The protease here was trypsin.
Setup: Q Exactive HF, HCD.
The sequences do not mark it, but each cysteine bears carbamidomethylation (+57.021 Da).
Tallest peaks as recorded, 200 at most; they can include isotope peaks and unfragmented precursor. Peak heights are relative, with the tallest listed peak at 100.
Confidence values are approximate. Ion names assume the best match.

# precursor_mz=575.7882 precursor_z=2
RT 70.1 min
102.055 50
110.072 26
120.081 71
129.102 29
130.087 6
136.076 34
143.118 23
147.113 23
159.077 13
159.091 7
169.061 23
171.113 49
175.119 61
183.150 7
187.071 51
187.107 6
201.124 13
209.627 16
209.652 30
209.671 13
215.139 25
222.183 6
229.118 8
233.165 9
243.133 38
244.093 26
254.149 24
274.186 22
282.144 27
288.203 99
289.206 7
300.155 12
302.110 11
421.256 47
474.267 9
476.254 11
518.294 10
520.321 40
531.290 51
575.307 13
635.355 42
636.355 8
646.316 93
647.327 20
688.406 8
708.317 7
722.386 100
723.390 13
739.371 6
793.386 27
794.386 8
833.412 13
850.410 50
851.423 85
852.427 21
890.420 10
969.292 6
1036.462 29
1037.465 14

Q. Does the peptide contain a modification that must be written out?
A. No, none.

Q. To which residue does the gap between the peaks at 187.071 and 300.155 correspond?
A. Difference 113.084, in line with leucine or isoleucine (L/I) (residue mass 113.084).

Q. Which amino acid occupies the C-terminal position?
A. Arginine (R)

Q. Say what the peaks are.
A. 722.386 -> y6, 851.423 -> y7, 120.081 -> imm F, 175.119 -> y1, 187.071 -> b2, 102.055 -> a1, 171.113 -> int. GL, 421.256 -> y3, 635.355 -> y5, 520.321 -> y4, 243.133 -> int. LE, 282.144 -> b3-H2O, 215.139 -> int. LE-CO, 143.118 -> int. GL-CO, 169.061 -> b2-H2O, 274.186 -> y2, 852.427 -> y7+i, 833.412 -> y7-H2O, 159.077 -> a2, 723.390 -> y6+i, 300.155 -> b3, 636.355 -> y5+i

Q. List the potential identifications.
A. EGLESDVFVR - 99%

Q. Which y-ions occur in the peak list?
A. y1, y2, y3, y4, y5, y6 and y7.